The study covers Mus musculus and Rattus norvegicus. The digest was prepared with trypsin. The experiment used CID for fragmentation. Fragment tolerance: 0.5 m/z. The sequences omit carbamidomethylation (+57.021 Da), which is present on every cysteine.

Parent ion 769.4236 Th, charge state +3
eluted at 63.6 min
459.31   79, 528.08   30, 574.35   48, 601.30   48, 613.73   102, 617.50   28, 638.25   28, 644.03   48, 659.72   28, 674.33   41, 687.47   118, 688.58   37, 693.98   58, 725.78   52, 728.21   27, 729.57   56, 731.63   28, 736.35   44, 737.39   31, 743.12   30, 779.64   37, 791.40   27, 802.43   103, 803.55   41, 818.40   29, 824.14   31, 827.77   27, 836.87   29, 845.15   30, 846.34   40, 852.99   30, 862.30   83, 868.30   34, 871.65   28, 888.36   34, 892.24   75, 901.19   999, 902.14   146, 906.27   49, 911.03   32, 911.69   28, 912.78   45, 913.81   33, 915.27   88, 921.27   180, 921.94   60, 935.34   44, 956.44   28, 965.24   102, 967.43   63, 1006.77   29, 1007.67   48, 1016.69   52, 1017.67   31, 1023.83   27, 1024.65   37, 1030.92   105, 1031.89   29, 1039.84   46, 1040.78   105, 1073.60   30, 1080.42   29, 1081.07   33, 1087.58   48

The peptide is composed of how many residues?
Peptide length = 21 residues.

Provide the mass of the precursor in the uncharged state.
First m/z − 1.00728, then × 3: 2305.249 Da.

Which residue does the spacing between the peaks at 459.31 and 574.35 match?
The difference is 115.04, which corresponds to aspartate (D), residue mass 115.03.

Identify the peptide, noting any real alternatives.
VFMKPGLPTTFATLDIDGVRK - 99%

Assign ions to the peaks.
y4: 459.31
y5: 574.35
y7: 802.43
y7 M+1: 803.55
y17²⁺: 901.19
y18²⁺: 965.24
y19²⁺: 1030.92
y10: 1087.58

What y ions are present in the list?
y4, y5, y7, y10, y17, y18 and y19.

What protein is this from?
Gephyrin (Gphn, Q8BUV3, Mus musculus), residues 632 to 652; it is shared, with other genes numbering 1.

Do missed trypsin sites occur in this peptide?
1 missed: after R20.

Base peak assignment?
Ion: y17²⁺. m/z: 901.19. Corresponds to the last 17 residues (PGLPTTFATLDIDGVRK), charge 2+.